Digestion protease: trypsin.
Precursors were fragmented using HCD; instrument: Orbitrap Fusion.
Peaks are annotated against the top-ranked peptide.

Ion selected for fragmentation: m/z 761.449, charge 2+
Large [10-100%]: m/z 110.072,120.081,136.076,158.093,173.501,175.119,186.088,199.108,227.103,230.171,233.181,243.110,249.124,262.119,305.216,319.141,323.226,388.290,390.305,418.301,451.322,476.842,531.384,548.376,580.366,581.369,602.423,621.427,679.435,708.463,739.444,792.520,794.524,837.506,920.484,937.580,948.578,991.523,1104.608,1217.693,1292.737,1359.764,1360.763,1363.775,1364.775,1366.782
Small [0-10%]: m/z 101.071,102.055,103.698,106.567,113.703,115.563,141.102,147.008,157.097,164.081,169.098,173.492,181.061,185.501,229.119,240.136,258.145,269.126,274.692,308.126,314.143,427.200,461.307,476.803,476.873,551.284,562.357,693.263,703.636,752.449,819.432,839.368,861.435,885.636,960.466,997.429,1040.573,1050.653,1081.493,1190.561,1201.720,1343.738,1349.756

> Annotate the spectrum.
175.119 → y1
819.432 → y8
920.484 → y9
991.523 → y10
1104.608 → y11
418.301 → b1
531.384 → b2
602.423 → b3
948.578 → b7
158.093 → y1-NH3
1201.720 → b10-H2O
390.305 → a1
752.449 → parent-H2O++
101.071 → Imm-Q
305.216 → tag ion

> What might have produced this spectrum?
{"[+304.2071]-ILATTGSISAQR": "99%"}

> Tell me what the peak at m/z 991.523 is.
The ion at m/z 991.523 is y10, corresponding to the last 10 residues (ATTGSISAQR), charge 1+.